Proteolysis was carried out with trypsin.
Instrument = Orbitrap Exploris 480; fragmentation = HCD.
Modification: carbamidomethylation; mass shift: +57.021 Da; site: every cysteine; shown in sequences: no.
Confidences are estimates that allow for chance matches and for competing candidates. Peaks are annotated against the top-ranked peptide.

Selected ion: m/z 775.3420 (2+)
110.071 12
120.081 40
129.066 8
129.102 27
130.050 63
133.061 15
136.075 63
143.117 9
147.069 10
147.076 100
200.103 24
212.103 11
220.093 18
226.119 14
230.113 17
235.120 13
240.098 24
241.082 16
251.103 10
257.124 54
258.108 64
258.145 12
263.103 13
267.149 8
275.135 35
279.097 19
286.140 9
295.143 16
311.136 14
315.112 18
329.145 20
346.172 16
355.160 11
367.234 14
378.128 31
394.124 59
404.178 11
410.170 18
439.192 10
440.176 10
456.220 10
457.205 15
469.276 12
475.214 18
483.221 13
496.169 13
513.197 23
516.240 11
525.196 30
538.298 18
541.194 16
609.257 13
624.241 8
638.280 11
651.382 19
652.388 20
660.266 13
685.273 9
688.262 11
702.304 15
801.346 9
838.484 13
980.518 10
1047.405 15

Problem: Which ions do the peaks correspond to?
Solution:
y1 +Q	147.08
y2 +Q	275.14
y3 +A	346.17
b2 +YD	279.10
b3 +D	394.12
b4 +F	541.19
b5 +F	688.26
b6 +L	801.35
y1-H2O	129.07
y1-NH3	130.05
y2-H2O	257.12
y2-NH3	258.11
y3-NH3	329.15
y4-H2O	456.22
y4-NH3	457.21
a2	251.10
a4	513.20
a5	660.27
int QA	200.10
int TQ-H2O	212.10
int TQ	230.11
int DF	263.10
int FF-CO	267.15
int FF	295.14
int DDF	378.13
int SSTQ	404.18
int DFF	410.17
int DDFF	525.20
Imm-F	120.08
Imm-Y	136.08

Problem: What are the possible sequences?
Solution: YDDFFLSSTQAQQ (confident)

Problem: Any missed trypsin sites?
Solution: Zero missed sites.

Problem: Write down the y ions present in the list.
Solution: y1, y2 and y3.